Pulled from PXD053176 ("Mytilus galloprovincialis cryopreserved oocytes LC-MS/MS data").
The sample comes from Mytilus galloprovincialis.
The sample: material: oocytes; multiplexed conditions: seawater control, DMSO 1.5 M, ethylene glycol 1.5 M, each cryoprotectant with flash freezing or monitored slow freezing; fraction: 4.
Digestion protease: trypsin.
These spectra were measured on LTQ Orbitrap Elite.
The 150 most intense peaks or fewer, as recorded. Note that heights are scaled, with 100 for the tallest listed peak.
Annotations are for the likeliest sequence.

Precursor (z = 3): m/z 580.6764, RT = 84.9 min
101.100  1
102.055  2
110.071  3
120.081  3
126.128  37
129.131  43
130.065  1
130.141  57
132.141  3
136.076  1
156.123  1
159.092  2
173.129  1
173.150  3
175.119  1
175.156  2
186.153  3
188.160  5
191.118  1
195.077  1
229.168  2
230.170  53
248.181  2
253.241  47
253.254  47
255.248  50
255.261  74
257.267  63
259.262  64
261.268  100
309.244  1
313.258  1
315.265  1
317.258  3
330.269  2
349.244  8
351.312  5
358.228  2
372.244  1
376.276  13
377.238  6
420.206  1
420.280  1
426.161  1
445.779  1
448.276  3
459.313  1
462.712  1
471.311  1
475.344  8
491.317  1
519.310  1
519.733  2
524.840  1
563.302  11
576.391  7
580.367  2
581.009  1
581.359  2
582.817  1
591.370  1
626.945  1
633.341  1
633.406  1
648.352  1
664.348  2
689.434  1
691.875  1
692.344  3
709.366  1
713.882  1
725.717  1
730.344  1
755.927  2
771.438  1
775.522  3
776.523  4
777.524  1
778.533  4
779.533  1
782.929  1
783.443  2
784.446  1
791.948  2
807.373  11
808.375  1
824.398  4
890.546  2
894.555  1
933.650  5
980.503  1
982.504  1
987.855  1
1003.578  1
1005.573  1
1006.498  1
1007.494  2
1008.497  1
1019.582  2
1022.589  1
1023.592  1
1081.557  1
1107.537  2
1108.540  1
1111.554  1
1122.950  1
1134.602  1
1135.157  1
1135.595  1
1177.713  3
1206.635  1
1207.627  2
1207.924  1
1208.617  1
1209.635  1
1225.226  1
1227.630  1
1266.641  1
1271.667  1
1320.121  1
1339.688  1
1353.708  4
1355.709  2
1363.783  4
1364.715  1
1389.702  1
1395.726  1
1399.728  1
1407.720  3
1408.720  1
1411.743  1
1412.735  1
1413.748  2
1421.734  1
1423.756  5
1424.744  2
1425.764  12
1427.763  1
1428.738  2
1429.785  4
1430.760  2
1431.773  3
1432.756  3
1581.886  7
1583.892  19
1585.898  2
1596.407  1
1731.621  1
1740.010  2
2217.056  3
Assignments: imm(E) at 102.055, imm(F) at 120.081, reporter ion at 126.128, reporter ion at 129.131, reporter ion at 130.141, cleaved tag at 230.170, a(1) at 349.244, y(1) at 376.276, b(1) at 377.238, a(2) at 420.280, b(2) at 448.276, y(2) at 475.344, y(5)++ at 524.840, b(3) at 563.302, y(3) at 576.391, b(6)++ at 582.817, b(7)++ at 633.341, a(4) at 664.348, b(4) at 692.344, b(5) at 807.373, b(5) M+1 at 808.375, y(4) at 933.650, y(6) at 1177.713, y(8) at 1363.783, parent at 1740.010
Call: [TMT6plex]-FADEDK[TMT6plex]TVK[TMT6plex]
Certainty: probable
Monoisotopic mass: 1739.0074 Da
Share of listed intensity explained: 30%
Bond coverage: 8 of 8
Protein: Endoplasmic reticulum chaperone BIP (MGAL_10B043700, A0A8B6DZ82)
Position in protein: 598-606
Order not fixed by the main ion series: none